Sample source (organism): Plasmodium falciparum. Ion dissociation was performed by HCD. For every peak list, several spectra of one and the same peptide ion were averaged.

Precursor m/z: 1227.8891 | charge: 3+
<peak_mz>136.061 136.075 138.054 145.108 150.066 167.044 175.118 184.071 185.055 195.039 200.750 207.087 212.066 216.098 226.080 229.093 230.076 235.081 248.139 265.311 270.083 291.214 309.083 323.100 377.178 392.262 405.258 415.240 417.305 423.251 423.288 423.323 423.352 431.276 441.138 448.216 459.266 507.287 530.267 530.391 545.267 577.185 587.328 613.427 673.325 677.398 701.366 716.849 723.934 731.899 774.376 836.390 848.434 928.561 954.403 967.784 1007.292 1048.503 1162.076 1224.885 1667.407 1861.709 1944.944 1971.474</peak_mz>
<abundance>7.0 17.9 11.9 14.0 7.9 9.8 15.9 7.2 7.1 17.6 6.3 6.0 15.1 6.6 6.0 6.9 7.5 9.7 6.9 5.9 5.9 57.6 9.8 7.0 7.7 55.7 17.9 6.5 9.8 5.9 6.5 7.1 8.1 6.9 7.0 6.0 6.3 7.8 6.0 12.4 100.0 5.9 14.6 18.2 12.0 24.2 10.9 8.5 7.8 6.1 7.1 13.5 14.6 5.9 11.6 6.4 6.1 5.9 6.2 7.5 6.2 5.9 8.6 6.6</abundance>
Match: (itraq4)-K(itraq4)LTINDDDDDNINHNNNNYGEEYQPASDR, probability 90%
Molecular formula: C146[13C]6H229N45[15N]2O60
Bond coverage: 10 of 28
Marked peaks: 545.267 y(5), 613.427 b(3)-18, 136.075 imm Y, 175.118 y(1), 145.108 cleaved tag, 836.390 y(7), 530.391 b(2), 673.325 y(6), 954.403 y(16)^2, 417.305 b(1), 377.178 y(3), 774.376 b(11)^2, 216.098 y(4)-17^2, 448.216 y(4)